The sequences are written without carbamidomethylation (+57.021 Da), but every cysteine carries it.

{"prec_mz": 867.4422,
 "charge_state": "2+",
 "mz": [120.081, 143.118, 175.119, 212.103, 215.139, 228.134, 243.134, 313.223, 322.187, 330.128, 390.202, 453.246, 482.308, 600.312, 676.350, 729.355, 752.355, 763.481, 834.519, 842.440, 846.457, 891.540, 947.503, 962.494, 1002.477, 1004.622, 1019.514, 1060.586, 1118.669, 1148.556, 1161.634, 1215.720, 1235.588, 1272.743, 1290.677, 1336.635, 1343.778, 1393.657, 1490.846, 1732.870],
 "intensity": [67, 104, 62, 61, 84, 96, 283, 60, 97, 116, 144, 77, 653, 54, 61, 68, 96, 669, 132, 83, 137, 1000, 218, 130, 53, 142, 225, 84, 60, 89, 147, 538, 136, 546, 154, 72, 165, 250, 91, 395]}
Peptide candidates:
1. GIGIGTSEGPISLDDFR, 0.99
PTMs: none
Chemical formula: C75H120N20O27
Mass error: +3.8 ppm
Explained intensity: 18%
Order not fixed by the main ion series: G1-G3, P10-I11, S12-D15
Interpreted peaks:
120.081 → Imm-F
143.118 → a2
175.119 → y1
228.134 → b3
322.187 → y2
752.355 → y6
962.494 → y8
1019.514 → y9
1148.556 → y10
1235.588 → y11
1336.635 → y12
1393.657 → y13

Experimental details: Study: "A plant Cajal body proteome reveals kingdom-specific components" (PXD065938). Organism(s): Nicotiana benthamiana. Sample conditions: material: leaf nuclear fractions and isolated Cajal bodies; extract: fluorescence-activated sorted nuclei and particles, crosslink reversed; method: label-free, Orbitrap Exploris 480, top20 HCD; pooled peak list. The enzyme used for digestion was trypsin. Fragment peaks have been charge-reduced to 1+ wherever their charge could be determined.